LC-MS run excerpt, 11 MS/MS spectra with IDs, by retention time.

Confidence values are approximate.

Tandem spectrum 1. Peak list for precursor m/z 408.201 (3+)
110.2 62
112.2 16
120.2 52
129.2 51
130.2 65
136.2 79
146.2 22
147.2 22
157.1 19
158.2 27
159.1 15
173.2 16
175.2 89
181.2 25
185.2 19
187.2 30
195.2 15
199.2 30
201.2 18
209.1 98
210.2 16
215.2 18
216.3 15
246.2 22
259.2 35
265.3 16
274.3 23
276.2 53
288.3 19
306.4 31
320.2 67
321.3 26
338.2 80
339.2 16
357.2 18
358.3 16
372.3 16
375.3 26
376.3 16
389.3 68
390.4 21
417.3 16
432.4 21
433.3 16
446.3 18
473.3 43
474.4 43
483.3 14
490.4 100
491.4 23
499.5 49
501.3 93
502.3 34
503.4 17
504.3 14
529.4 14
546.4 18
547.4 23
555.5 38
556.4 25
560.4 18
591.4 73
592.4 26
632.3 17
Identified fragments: 175.2 y1 +R, 276.2 y2 +T, 389.3 y3 +L, 490.4 y4 +T, 591.4 y5 +T, 209.1 b2 +HA, 338.2 b3 +E, 501.3 b4 +Y, 632.3 b5 +M, 157.1 y1-H2O, 158.2 y1-NH3, 372.3 y3-NH3, 320.2 b3-H2O, 483.3 b4-H2O, 181.2 a2, 110.2 Imm-H, 136.2 Imm-Y, 390.4 y3 M+1, 491.4 y4 M+1, 502.3 b4 M+1, 592.4 y5 M+1
Possible identities:
#1 HAEYMTTLTR [fairly high, 90%]
#2 EGGMAAYPVATR [very low, 5%]
The evidence is split between these peptides.
Modifications: none
Bonds covered: 8 of 9
Order taken from the database: H1-A2

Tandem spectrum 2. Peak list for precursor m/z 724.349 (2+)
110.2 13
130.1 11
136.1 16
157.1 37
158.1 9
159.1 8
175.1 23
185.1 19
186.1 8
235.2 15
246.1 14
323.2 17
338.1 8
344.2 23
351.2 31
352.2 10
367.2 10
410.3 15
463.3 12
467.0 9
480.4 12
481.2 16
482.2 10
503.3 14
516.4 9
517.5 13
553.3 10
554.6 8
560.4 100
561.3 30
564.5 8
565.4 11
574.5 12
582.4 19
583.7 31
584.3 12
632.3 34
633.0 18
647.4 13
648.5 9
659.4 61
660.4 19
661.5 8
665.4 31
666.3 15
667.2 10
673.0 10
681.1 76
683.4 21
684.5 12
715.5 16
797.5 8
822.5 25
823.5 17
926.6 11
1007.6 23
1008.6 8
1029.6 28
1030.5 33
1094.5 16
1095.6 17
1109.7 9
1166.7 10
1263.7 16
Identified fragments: 175.1 y1 +R, 553.3 y5, 797.5 y7 +LM, 926.6 y8 +E, 1029.6 y9 +C, 1166.7 y10 +H, 583.7 y10++, 1263.7 y11 +P, 632.3 y11++, 681.1 y12++ +P, 185.1 b2 +SP, 157.1 a2, 715.5 precursor-H2O++, 110.2 Imm-H
Possible identities:
#1 SPPHCELMAGHLR [fairly high, 90%]

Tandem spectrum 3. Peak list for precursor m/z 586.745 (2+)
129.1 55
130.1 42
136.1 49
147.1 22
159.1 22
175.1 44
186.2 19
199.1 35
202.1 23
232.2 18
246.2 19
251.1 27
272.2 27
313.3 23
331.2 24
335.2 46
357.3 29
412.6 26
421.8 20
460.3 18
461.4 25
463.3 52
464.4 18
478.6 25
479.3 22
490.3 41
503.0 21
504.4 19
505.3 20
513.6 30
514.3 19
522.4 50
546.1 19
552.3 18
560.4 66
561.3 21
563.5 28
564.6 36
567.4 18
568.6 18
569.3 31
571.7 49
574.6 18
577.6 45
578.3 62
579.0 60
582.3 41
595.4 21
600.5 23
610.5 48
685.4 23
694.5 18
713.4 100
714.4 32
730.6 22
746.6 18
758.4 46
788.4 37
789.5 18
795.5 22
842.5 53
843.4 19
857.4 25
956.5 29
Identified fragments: 175.1 y1 +R, 232.2 y2 +G, 335.2 y3 +C, 463.3 y4 +K, 610.5 y5 +F, 713.4 y6 +C, 357.3 y6++, 842.5 y7 +E, 421.8 y7++, 956.5 y8 +N, 522.4 y9++ +S, 331.2 b3 +[+42.0106]-SSN, 460.3 b4 +E, 199.1 b2-H2O, 546.1 b5-NH3, 577.6 precursor-H2O++, 464.4 y4 M+1, 714.4 y6 M+1, 843.4 y7 M+1
Possible identities:
#1 [+42.0106]-SSNECFKCGR [fairly high, 90%]

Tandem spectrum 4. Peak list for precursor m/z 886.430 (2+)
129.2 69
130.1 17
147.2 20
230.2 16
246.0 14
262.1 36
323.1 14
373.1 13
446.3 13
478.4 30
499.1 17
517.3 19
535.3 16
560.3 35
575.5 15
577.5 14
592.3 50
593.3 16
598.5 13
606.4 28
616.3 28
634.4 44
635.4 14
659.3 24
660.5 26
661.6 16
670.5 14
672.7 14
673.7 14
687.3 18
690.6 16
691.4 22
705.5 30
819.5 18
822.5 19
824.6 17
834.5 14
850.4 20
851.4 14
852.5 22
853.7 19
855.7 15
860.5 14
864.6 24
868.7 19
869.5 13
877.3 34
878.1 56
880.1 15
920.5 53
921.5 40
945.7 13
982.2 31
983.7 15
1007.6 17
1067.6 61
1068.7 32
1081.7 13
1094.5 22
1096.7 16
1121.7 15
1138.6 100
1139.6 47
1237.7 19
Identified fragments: 147.2 y1 +K, 262.1 y2 +D, 478.4 y4 +SE, 592.3 y5 +N, 691.4 y6 +V, 819.5 y7 +Q, 920.5 y8 +T, 1067.6 y9 +F, 1138.6 y10 +A, 1237.7 y11 +V, 822.5 y15++, 230.2 b2 +KT, 535.3 b5 +CTT, 634.4 b6 +V, 705.5 b7 +A, 852.5 b8 +F, 1081.7 b10 +TQ, 129.2 y1-H2O, 517.3 b5-H2O, 834.5 b8-H2O, 606.4 a6, 877.3 precursor-H2O++, 593.3 y5 M+1, 635.4 b6 M+1, 921.5 y8 M+1, 1068.7 y9 M+1, 1139.6 y10 M+1
Possible identities:
#1 KTCTTVAFTQVNSEDK [fairly high, 90%]

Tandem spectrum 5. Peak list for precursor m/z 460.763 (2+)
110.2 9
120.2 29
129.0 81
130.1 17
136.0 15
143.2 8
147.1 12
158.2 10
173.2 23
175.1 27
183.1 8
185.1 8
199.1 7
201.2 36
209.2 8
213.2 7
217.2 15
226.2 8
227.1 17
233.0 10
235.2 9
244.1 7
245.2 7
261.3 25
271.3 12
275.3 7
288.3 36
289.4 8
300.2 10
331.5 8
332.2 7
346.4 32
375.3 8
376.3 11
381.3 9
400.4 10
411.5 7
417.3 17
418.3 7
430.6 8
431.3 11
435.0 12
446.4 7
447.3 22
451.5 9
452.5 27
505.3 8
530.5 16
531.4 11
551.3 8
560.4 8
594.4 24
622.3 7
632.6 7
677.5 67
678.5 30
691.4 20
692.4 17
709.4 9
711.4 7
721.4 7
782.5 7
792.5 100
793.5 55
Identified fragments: 175.1 y1 +R, 288.3 y2 +L, 417.3 y3 +E, 530.5 y4 +L, 677.5 y5 +F, 792.5 y6 +D, 244.1 b2 +KD, 271.3 y2-NH3, 226.2 b2-H2O, 227.1 b2-NH3, 120.2 Imm-F, 678.5 y5 M+1, 793.5 y6 M+1
Possible identities:
#1 KDFLELR [high, 99%]
Modifications: none
Bonds covered: 6 of 6
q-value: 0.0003
Order taken from the database: none

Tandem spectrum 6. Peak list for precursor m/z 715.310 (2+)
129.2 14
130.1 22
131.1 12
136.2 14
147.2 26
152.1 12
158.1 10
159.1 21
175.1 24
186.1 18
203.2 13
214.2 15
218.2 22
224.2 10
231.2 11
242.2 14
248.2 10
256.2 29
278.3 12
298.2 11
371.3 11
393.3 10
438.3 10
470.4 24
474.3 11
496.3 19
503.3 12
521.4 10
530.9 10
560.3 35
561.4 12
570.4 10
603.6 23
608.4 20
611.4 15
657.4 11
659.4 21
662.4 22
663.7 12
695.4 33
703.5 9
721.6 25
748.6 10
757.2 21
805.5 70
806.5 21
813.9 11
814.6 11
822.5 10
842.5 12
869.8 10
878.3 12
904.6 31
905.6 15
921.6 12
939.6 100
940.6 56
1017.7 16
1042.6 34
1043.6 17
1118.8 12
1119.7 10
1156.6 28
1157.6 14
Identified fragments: 278.3 y2 +MK, 393.3 y3 +D, 521.4 y4 +Q, 608.4 y5 +S, 695.4 y6 +S, 842.5 y7 +F, 939.6 y8 +P, 470.4 y8++, 1042.6 y9 +C, 1156.6 y10 +N, 175.1 b2 +SS, 822.5 b8, 129.2 y1-H2O, 130.1 y1-NH3, 503.3 y4-H2O, 256.2 b3-H2O, 371.3 b4-NH3, 474.3 b5-NH3, 805.5 b8-NH3, 560.3 a6, 147.2 a2 or y1, 806.5 b8-NH3 M+1, 940.6 y8 M+1, 1043.6 y9 M+1, 1157.6 y10 M+1
Possible identities:
#1 SSVNCPFSSQDMK [fairly high, 90%]

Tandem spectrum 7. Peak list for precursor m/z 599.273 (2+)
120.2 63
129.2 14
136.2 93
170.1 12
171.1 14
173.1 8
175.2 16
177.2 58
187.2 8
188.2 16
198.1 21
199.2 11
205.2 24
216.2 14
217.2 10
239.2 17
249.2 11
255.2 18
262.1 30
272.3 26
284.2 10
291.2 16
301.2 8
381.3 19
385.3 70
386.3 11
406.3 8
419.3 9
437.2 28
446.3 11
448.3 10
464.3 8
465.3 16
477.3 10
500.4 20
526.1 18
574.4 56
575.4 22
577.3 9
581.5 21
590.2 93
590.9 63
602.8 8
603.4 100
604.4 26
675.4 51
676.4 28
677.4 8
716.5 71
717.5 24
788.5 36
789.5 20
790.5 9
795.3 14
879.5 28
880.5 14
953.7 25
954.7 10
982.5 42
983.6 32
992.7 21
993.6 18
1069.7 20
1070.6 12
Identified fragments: 175.2 y1 +R, 272.3 y2 +P, 385.3 y3 +L, 500.4 y4 +D, 603.4 y5 +C, 716.5 y6 +L, 879.5 y7 +Y, 982.5 y8 +C, 1069.7 y9 +S, 216.2 b2 +QS, 255.2 y2-NH3, 198.1 b2-H2O, 301.2 b3-H2O, 464.3 b4-H2O, 465.3 b4-NH3, 577.3 b5-H2O, 795.3 b7-H2O, 188.2 a2, 291.2 a3, 590.2 precursor-H2O++, 136.2 Imm-Y, 386.3 y3 M+1, 604.4 y5 M+1, 717.5 y6 M+1, 880.5 y7 M+1, 983.6 y8 M+1, 1070.6 y9 M+1
Possible identities:
#1 QSCYLCDLPR [fairly high, 90%]

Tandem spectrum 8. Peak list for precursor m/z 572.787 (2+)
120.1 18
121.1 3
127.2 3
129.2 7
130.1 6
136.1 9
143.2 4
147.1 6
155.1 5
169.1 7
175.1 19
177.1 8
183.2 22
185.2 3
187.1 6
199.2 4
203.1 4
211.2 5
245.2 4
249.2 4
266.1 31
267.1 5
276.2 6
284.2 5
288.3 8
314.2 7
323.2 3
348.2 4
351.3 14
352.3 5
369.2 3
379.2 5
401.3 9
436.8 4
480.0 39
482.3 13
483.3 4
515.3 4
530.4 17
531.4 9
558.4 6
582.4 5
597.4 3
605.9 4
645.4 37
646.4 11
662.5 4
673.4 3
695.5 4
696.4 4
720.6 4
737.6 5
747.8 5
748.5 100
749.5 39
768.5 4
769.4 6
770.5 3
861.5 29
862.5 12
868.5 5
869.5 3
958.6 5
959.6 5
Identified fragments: 175.1 y1 +R, 288.3 y2 +I, 401.3 y3 +L, 530.4 y4 +E, 645.4 y5 +D, 323.2 y5++, 748.5 y6 +C, 861.5 y7 +L, 958.6 y8 +P, 480.0 y8++, 187.1 b2 +EG, 284.2 b3 +P, 169.1 b2-H2O, 266.1 b3-H2O, 379.2 b4-H2O, 482.3 b5-H2O, 369.2 a4, 483.3 b5-H2O M+1, 646.4 y5 M+1, 749.5 y6 M+1, 862.5 y7 M+1
Possible identities:
#1 EGPLCDELIR [fairly high, 90%]

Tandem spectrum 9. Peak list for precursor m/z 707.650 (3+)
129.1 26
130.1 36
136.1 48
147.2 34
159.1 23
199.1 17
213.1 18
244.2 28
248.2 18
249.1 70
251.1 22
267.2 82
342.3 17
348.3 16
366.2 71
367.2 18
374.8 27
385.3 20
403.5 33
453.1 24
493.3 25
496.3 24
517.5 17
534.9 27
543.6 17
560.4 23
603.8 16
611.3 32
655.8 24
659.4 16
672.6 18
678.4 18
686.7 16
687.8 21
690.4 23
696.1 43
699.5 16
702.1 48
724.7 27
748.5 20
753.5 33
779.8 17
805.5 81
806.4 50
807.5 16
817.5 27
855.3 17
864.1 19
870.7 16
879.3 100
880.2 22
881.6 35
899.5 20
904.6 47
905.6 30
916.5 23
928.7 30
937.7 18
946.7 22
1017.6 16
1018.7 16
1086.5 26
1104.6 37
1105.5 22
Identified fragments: 403.5 y3 +MPR, 678.4 y6 +CTA, 904.6 y8 +PE, 385.3 y3-H2O, 916.5 b17-H2O++, 453.1 y8++ or b8++, 1017.6 b9 or y9, 1104.6 y10 or b10, 702.1 precursor-H2O+++, 905.6 y8 M+1
Possible identities:
#1 ESENSIEDISLPECTAMPR [fairly high, 90%]

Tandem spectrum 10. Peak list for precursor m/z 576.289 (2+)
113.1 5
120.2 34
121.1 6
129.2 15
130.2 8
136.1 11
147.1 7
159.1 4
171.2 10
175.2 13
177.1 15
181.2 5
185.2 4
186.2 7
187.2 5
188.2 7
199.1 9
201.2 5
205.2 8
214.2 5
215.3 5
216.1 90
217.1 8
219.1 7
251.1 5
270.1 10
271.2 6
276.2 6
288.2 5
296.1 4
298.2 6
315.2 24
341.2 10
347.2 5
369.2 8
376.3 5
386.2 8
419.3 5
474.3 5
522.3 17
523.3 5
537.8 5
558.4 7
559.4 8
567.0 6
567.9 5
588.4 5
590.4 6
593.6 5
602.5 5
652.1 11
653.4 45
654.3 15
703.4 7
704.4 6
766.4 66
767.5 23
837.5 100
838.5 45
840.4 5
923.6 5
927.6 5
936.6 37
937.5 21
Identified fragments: 175.2 y1 +R, 288.2 y2 +L, 522.3 y4 +CM, 653.4 y5 +M, 766.4 y6 +L, 837.5 y7 +A, 936.6 y8 +V, 216.1 b2 +TN, 315.2 b3 +V, 386.2 b4 +A, 199.1 b2-NH3, 298.2 b3-NH3, 369.2 b4-NH3, 188.2 a2, 523.3 y4 M+1, 654.3 y5 M+1, 767.5 y6 M+1, 838.5 y7 M+1, 937.5 y8 M+1
Possible identities:
#1 TNVALMCMLR [fairly high, 90%]

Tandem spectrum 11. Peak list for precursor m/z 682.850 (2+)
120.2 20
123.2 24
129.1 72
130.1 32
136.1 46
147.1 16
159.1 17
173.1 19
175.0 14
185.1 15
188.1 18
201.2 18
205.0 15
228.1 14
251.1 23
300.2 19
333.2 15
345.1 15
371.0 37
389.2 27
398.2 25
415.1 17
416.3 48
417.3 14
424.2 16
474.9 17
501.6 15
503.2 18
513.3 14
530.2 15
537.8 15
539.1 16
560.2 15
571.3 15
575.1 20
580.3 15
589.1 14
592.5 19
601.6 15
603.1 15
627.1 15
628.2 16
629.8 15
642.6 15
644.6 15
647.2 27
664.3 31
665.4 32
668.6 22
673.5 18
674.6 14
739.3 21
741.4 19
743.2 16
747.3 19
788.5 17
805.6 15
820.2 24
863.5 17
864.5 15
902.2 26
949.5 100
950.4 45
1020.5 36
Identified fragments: 147.1 y1 +K, 424.2 y4 +SSC, 539.1 y5 +D, 739.3 y7 +LS, 949.5 y9 +PI, 1020.5 y10 +A, 345.1 b3 +CLK, 416.3 b4 +A, 513.3 b5 +P, 129.1 y1-H2O, 398.2 b4-H2O, 417.3 b4 M+1, 950.4 y9 M+1
Possible identities:
#1 CLKAPILSDSSCK [fairly high, 90%]

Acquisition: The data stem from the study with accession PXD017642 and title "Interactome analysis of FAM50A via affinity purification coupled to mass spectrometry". Sampled organism(s): Homo sapiens. Experimental condition: strain: HEK-293T/17; material: cells, whole-cell extract; extract: streptavidin affinity purification, on-bead tryptic digest. Enzyme used for proteolysis: trypsin. Data were collected with HCD fragmentation on Orbitrap Fusion. Fragment masses are of low resolution, good to about 0.5 m/z.